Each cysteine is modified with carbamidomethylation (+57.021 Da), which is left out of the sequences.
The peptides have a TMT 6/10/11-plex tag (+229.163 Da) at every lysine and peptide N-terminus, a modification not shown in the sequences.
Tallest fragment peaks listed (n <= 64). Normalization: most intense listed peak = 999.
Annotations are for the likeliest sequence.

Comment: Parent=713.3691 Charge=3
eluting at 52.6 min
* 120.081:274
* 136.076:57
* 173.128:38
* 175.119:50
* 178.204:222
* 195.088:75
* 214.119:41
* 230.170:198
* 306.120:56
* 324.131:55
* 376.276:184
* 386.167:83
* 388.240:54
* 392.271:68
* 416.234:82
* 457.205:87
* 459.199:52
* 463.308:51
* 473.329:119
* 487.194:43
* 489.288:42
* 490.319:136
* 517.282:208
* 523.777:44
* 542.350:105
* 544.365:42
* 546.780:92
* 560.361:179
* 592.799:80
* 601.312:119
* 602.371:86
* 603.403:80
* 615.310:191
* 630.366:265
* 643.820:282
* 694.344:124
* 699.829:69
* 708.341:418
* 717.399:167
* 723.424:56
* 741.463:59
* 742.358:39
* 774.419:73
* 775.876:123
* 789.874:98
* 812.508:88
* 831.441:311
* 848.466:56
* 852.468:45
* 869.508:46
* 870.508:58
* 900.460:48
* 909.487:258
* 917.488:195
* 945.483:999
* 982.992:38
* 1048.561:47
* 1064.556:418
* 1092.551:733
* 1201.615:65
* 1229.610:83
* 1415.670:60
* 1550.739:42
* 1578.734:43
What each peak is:
- y1+ +K, 376.28
- y3+ +P[Oxidation]A, 560.36
- y4+ +Y, 723.42
- y5+ +E, 852.47
- y6+ +G, 909.49
- y7++ +H, 523.78
- b2+ +GE, 416.23
- b3+ +T, 517.28
- b4+ +I, 630.37
- b5+ +S, 717.40
- b6+ +G, 774.42
- b7+ +G, 831.44
- b8+ +N, 945.48
- b9+ +F, 1092.55
- b10+ +H, 1229.61
- b10++, 615.31
- b11++ +G, 643.82
- b12+ +E, 1415.67
- b12++, 708.34
- b13+ +Y, 1578.73
- b13++, 789.87
- y3-H2O+, 542.35
- b12-NH3++, 699.83
- a2+, 388.24
- a3+, 489.29
- a4+, 602.37
- a8+, 917.49
- a9+, 1064.56
- a10+, 1201.62
- a13+, 1550.74
- internal-HG, 195.09
- internal-HGE-H2O, 306.12
- internal-HGE, 324.13
- internal-HGEY, 487.19
- imm(F), 120.08
- imm(Y), 136.08
- intact tag, 230.17
Rank 1: GETISGGNFHGEYP[Oxidation]AK
Assignment confidence: uncertain
Observed mass: 2137.085 Da

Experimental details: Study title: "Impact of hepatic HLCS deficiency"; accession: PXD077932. The sample is from Mus musculus. Conditions of this sample: run type: fraction series; material: liver; genotype: Hlcs floxed; time: 24 h fasted; tmt mix: eGFP-injected control and iCre-injected Hlcs liver knockout; fraction: 21. The protease used was trypsin. The spectra come from Orbitrap Fusion Lumos, and fragmentation was by HCD.